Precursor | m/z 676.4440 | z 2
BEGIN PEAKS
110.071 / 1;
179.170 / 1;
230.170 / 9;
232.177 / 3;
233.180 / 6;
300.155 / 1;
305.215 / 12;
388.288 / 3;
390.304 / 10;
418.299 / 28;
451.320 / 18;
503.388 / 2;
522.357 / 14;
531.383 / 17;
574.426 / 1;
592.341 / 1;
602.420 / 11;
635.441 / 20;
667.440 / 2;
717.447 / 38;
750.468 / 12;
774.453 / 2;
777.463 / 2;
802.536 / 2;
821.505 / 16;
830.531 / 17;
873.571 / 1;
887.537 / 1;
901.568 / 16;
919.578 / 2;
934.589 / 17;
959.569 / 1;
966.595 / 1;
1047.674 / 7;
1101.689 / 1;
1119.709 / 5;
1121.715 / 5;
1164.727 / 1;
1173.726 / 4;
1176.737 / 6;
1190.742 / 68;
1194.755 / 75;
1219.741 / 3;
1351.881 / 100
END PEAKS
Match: (tmtpro)-LLADLAK(tmtpro) - almost certain
Modified residues: a TMTpro tag on the N-terminus and a TMTpro tag on K7
Formula: C50[13C]14H112N10[15N]4O16
Explained intensity: 63%
Observed mass: 1350.873 Da
Labelled peaks: 300.155 int. LAD, 305.215 intact tag, 390.304 a1, 418.299 b1, 451.320 y1, 503.388 a2, 522.357 y2, 531.383 b2, 574.426 a3, 602.420 b3, 635.441 y3, 667.440 parent-H2O++, 717.447 b4, 750.468 y4, 802.536 a5, 821.505 y5, 830.531 b5, 873.571 a6, 901.568 b6, 934.589 y6, 1351.881 parent

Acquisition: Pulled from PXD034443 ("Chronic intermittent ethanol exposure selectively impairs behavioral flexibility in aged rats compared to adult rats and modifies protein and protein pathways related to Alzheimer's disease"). The material is from Rattus norvegicus. Experimental condition: material: hippocampus; time: aged (70 weeks old at start); tmt mix: ethanol gavage and water gavage rats; fraction: 15. The digestion used trypsin. Recorded on Q Exactive HF.